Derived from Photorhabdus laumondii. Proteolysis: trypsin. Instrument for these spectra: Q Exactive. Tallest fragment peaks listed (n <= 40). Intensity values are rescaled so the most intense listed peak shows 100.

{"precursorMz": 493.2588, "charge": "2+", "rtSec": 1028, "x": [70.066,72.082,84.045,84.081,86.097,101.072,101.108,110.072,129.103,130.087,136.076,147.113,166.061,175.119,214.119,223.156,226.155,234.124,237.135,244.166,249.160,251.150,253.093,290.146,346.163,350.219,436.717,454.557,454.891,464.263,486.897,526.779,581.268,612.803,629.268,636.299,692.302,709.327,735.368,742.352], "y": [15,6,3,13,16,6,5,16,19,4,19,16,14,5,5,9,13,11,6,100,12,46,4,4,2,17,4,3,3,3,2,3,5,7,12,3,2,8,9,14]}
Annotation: {"147.11": "y1 +K", "244.17": "y2 +P", "636.30": "y5 +NYD", "735.37": "y6 +V", "436.72": "y7++ +H", "251.15": "b2 +LH", "350.22": "b3 +V", "464.26": "b4 +N", "742.35": "b6 +YD", "129.10": "y1-H2O", "130.09": "y1-NH3", "226.16": "y2-H2O", "223.16": "a2", "214.12": "int. VN", "237.14": "int. HV", "70.07": "immonium P", "72.08": "immonium V", "84.08": "immonium K-NH3", "86.10": "immonium L/I", "101.11": "immonium K", "110.07": "immonium H", "136.08": "immonium Y"}
Proposed peptide: LHVNYDPK, 0.99
Modifications: none | Monoisotopic mass: 984.5029 Da | Precursor mass error: +0.2 ppm | Share of listed intensity explained: 77% | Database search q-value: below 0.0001 | Source protein: oligopeptidase A (prlC, A0A6L9JNL0) | Protein positions: 561-568 | Order not shown by the fragments: Y5-D6